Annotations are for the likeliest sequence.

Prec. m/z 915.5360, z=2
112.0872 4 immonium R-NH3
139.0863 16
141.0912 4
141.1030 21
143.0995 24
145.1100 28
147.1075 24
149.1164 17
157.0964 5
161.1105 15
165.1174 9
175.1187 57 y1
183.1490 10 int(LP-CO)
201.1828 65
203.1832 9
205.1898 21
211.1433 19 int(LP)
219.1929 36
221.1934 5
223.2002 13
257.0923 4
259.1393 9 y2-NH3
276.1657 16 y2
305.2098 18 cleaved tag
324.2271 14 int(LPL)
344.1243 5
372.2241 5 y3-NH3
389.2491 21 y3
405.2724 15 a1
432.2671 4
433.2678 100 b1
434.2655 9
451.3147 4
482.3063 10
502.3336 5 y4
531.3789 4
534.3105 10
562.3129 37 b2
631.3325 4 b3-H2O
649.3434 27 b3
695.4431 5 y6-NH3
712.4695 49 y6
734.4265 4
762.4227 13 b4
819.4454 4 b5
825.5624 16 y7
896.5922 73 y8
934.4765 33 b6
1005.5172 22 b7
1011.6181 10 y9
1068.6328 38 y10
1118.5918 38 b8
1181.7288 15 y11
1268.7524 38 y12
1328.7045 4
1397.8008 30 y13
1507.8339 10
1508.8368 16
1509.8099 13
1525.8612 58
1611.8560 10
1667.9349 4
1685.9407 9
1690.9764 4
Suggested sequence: (itraq8)-QESLGDALPLIITR
Assignment confidence: very high
Could also be: -
Modifications: an iTRAQ 8-plex tag on the N-terminus; Elemental formula: C74[13C]7H140N21[15N]O25; Intensity explained: 60%; Neutral mass: 1829.057 Da; Order not fixed by the main ion series: P9-L10

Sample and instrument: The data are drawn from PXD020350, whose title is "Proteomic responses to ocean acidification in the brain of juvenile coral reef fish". This one is from Acanthochromis polyacanthus. Sample conditions: material: whole brain; time: juvenile, 5 weeks old; extract: protein, tryptic peptides, SCX fractionated; mixed channels: control and elevated CO2 (short-term, long-term, inter-generational) for sensitive and tolerant parental phenotypes. The sample was digested using trypsin. Recorded on Q Exactive HF.